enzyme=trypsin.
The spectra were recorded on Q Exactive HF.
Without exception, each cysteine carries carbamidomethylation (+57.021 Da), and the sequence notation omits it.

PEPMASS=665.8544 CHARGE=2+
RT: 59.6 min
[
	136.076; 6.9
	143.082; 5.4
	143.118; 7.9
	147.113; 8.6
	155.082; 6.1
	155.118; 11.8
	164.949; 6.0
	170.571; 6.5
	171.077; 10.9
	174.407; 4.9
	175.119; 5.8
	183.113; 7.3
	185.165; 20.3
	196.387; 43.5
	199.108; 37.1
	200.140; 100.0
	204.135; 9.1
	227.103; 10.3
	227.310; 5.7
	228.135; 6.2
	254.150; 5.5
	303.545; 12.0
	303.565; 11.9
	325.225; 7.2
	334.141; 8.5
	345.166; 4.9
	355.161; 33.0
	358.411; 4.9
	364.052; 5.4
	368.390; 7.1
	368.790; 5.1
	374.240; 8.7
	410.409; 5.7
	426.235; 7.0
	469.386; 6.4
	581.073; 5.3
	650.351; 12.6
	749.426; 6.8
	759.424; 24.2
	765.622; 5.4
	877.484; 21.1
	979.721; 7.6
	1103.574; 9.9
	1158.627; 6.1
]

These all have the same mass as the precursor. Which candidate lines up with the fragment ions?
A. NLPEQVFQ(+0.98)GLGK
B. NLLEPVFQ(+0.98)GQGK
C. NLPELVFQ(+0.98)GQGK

Answer: A
Looking at matched b and y ions, we get 8 for A, 4 for B and 5 for C.

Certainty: 0.98
Ion assignments: y1 (147.113); y2 (204.135); y4 (374.240); y6 (650.351); y7 (749.426); y8 (877.484); y10 (1103.574); b2 (228.135); a2 (200.140); internal FQ(+0.98)G (334.141); internal PEQ (355.161)